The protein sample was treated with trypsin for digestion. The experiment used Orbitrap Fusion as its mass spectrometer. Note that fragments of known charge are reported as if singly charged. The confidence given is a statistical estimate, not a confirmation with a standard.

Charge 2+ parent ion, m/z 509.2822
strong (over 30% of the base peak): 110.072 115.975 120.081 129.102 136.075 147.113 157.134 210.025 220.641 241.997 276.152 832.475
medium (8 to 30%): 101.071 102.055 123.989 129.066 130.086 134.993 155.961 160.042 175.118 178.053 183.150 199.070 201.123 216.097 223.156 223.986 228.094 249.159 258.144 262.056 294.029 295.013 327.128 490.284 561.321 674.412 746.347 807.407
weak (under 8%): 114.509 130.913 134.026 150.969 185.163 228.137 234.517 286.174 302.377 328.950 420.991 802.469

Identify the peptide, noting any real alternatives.
TNQLATLEK
How sure: almost certain, 99%

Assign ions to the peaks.
147.113: y1
276.152: y2
490.284: y4
561.321: y5
674.412: y6
802.469: y7
216.097: b2
129.102: y1-H2O
130.086: y1-NH3
258.144: y2-H2O
199.070: b2-NH3
327.128: b3-NH3
101.071: imm. Q
102.055: imm. E

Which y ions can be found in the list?
y1, y2, y4, y5, y6 and y7.